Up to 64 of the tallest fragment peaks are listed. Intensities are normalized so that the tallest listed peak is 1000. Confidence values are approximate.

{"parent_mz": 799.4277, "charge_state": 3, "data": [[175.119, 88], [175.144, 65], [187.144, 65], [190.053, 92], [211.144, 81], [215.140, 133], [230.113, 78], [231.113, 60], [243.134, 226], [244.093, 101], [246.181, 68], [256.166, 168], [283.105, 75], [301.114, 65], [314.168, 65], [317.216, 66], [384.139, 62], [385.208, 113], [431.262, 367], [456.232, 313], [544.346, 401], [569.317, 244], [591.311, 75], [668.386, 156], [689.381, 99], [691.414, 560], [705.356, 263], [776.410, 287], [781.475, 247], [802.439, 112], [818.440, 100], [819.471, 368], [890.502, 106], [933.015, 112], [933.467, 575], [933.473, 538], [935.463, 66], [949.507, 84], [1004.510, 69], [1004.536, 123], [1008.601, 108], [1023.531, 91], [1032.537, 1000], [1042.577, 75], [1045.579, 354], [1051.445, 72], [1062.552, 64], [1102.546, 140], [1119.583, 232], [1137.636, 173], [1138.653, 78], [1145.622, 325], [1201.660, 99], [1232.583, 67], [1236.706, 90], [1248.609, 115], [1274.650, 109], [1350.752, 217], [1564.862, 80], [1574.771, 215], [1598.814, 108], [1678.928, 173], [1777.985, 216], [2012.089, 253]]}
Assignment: AALEFSVNTLNVENILVIGHSR
Reliability: 0.99
PTMs: none; Chemical formula: C106H174N30O33; Theoretical neutral mass: 2395.2860 Da; Mass error: -10.3 ppm; Matched intensity: 31%; Order taken from the database: A1-L3, N14-I15, G19-S21
Peak annotations: y1 = 175.119, y4 = 456.232, y5 = 569.317, y6 = 668.386, y7 = 781.475, y9 = 1008.601, y10 = 1137.636, y11 = 1236.706, y12 = 1350.752, y14 = 1564.862, y15 = 1678.928, y16 = 1777.985, y17 2+ = 933.015, y18 = 2012.089, b3 = 256.166, b4 = 385.208, b9 = 933.467, y19-NH3 2+ = 1062.552, b15-NH3 = 1598.814, ALE internal = 314.168

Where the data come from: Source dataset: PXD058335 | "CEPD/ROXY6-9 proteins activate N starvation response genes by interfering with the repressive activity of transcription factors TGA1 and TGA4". The sample analysed here came from Arabidopsis thaliana. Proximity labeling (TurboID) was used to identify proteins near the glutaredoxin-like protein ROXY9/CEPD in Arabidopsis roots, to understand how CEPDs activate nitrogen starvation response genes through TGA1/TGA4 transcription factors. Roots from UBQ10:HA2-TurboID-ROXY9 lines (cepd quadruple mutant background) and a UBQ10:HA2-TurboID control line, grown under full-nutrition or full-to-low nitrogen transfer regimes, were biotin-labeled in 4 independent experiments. Sample details: strain: Col-0; material: root; treatment: biotin 150 µM, 1 h; extract: streptavidin pull-down of biotinylated proteins. Digestion protease: trypsin. Source instrument: Q Exactive HF. Processing: isotope clusters collapsed and converted to charge 1; other peaks left as measured.